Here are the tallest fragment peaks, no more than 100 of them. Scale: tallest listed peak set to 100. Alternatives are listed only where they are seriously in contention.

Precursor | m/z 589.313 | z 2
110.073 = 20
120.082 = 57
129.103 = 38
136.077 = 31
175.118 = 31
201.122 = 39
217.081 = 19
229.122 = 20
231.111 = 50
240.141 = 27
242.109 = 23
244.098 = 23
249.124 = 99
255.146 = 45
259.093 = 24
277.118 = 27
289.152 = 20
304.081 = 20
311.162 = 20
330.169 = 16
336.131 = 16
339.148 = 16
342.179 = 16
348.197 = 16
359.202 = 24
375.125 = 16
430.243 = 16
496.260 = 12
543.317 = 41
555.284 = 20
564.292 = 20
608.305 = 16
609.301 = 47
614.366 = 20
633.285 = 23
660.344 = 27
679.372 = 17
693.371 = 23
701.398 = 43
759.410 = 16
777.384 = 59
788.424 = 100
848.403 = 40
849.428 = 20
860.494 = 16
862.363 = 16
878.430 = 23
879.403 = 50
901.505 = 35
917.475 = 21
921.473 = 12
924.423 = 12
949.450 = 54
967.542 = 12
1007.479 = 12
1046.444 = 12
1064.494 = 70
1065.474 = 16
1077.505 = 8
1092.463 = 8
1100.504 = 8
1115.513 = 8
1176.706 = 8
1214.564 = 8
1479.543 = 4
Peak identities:
175.118: y1
359.202: y3
430.243: y4
543.317: y5
614.366: y6
701.398: y7
788.424: y8
901.505: y9
277.118: b2
255.146: y2-NH3
342.179: y3-NH3
249.124: a2
120.082: immonium F
Peptide: EFLSSALASPR
Assignment confidence: 99%
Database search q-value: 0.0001
Protein: Poly [ADP-ribose] polymerase (ZC3HAV1, G1TEP1)
Protein positions: 264-274
Taxon: Oryctolagus cuniculus
Order not fixed by the main ion series: E1-F2, S9-P10

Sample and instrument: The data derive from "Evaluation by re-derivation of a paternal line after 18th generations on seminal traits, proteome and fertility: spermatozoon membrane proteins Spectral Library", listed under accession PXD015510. The biological material was derived from Oryctolagus cuniculus cuniculus. Experimental condition: strain: paternal line R; material: spermatozoa. Proteins were proteolysed with trypsin. The instrument in this experiment was TripleTOF 5600.